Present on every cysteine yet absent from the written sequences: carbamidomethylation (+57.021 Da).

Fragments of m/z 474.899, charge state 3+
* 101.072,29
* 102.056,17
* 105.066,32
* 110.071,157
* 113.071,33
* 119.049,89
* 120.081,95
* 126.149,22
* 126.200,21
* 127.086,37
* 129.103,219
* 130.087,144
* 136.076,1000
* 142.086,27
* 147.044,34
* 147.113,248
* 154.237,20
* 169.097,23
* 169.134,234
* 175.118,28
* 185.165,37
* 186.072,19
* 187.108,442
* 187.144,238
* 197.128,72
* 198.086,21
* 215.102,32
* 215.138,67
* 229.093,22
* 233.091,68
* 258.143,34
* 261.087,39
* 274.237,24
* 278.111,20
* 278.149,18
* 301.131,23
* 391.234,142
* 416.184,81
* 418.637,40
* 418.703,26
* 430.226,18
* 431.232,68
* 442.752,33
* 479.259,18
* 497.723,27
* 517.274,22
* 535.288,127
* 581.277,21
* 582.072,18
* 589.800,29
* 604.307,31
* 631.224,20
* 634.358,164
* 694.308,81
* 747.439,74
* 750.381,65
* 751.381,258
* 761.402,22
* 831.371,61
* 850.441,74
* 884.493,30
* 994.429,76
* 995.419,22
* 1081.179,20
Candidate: YNNM(ox)HIVGSPFK 99%
Mods: oxidation on M4
Formula: C64H95N17O18S
Calculated monoisotopic mass: 1421.6762 Da
Explained intensity: 47%
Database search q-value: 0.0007
Stretches of unproven order: Y1-N2, N3-M4, G8-S9, P10-F11
Fragment annotation:
immonium H 110.071
immonium F 120.081
y_1-H2O 129.103
y_1-NH3 130.087
immonium Y 136.076
y_1 147.113
internal-NN 229.093
b_2-NH3 261.087
b_2 278.111
y_3 391.234
y_8++ 442.752
y_5-H2O 517.274
y_5 535.288
y_6 634.358
y_7 747.439
y_8 884.493

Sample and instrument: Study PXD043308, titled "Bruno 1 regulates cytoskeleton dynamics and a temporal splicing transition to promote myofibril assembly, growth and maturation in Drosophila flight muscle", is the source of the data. Species of origin: Drosophila melanogaster. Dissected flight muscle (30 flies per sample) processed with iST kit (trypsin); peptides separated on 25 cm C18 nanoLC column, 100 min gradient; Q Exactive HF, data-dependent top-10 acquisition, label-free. Recorded for this sample: material: flight muscle. For digestion, trypsin was used. Instrument = Q Exactive HF; fragmentation = HCD.